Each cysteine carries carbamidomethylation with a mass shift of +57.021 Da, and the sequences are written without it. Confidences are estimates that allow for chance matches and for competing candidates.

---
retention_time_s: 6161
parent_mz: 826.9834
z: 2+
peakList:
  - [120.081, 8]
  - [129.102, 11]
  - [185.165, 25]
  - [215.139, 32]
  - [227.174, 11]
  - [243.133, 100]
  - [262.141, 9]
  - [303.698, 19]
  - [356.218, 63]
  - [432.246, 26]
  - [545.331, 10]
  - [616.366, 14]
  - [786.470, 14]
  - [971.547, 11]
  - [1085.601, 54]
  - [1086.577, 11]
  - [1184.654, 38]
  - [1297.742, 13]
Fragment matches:
262.141  y2
432.246  y4
545.331  y5
616.366  y6
786.470  y8
971.547  y10
1085.601  y11
1184.654  y12
1297.742  y13
243.133  b2
356.218  b3
129.102  y1-H2O
215.139  a2
227.174  internal-LL
Candidate: IELLVNNAGLALGLDK - 99%
Modified residues: none
Monoisotopic mass: 1651.9509 Da
Precursor mass error: +0.8 ppm
Explained intensity: 86%
Bond coverage: 10 of 15
Species: Streptococcus mutans
Neutral mass: 1651.952 Da
Order taken from the database: I1-E2, N7-A8, G9-L10, G13-L14, D15-K16

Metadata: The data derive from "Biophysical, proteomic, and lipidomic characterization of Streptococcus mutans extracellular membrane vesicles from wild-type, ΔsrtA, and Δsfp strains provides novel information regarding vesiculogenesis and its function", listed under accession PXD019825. The biological material was derived from Streptococcus mutans serotype C. Sample details: material: cytoplasmic membrane; medium: Terleckyj defined medium; genotype: sfp deletion. The digesting enzyme was trypsin. Instrument = Q Exactive HF.